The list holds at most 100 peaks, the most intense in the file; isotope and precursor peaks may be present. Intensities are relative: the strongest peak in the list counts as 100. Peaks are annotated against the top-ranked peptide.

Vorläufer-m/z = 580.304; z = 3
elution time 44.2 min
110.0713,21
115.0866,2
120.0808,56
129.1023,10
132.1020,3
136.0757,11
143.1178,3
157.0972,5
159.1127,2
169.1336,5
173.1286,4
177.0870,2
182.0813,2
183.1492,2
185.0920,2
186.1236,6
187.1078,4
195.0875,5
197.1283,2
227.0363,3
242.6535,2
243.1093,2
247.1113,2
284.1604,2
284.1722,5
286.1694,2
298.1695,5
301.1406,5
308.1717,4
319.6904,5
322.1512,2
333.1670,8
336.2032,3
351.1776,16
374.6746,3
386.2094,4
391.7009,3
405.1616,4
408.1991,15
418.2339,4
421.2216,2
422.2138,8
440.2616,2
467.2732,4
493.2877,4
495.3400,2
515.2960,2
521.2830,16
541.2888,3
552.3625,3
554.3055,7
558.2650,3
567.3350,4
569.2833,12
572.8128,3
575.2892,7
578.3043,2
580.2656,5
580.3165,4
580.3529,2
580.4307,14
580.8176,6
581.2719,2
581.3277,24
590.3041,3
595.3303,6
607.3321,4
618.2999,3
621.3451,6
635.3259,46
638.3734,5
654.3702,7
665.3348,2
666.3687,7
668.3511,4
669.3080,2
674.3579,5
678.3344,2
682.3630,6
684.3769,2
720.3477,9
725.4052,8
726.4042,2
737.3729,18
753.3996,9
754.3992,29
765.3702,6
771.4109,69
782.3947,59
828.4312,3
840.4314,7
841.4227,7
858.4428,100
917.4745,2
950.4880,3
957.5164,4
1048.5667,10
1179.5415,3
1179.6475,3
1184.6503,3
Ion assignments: {"858.4428": "y8", "771.4109": "y7", "782.3947": "b7", "120.0808": "imm(F)", "635.3259": "b6", "754.3992": "a7", "110.0713": "imm(H)", "351.1776": "b3", "521.2830": "b5", "408.1991": "b4", "753.3996": "y7-H2O", "333.1670": "b3-H2O", "422.2138": "internal-HGIN", "575.2892": "y5", "841.4227": "y8-NH3", "840.4314": "y8-H2O", "666.3687": "internal-PVRNQA", "186.1236": "a2", "595.3303": "internal-PVRNQ", "765.3702": "b7-NH3", "674.3579": "y6", "195.0875": "internal-HG", "157.0972": "internal-SP-CO", "169.1336": "internal-PV-CO", "386.2094": "y7++", "607.3321": "a6", "957.5164": "y9", "493.2877": "a5", "467.2732": "internal-PVRN", "308.1717": "internal-HGI", "187.1078": "internal-VS", "618.2999": "b6-NH3", "391.7009": "b7++", "950.4880": "b9-H2O", "558.2650": "y5-NH3", "177.0870": "y2", "440.2616": "internal-SPVR", "197.1283": "internal-PV", "185.0920": "internal-SP", "243.1093": "internal-NQ", "284.1604": "internal-VSP", "159.1127": "internal-VS-CO"}
Call: NVHGINFVSPVRNQAS
Est. probability: 0.99
Modifications: none; Molecular formula: C75H119N25O23; Matched intensity: 67%; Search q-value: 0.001; Source protein: Dipeptidyl peptidase 1 (CTSC, P53634); Protein positions: 239-254; Taxon: Homo sapiens; Stretches of unproven order: N1-H3, R12-Q14, A15-S16

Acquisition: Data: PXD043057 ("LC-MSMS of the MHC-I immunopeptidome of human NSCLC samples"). The analysed material came from Homo sapiens. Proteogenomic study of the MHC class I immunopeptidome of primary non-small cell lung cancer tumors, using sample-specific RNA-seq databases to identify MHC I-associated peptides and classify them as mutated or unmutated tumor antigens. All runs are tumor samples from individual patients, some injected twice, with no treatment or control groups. Experimental condition: material: lung tumor tissue; clinical group: non-small cell lung carcinoma; extract: MHC class I immunoprecipitation (W6/32), eluted peptides. Prep note: protease digestion skipped. MS instrument: orbitrap.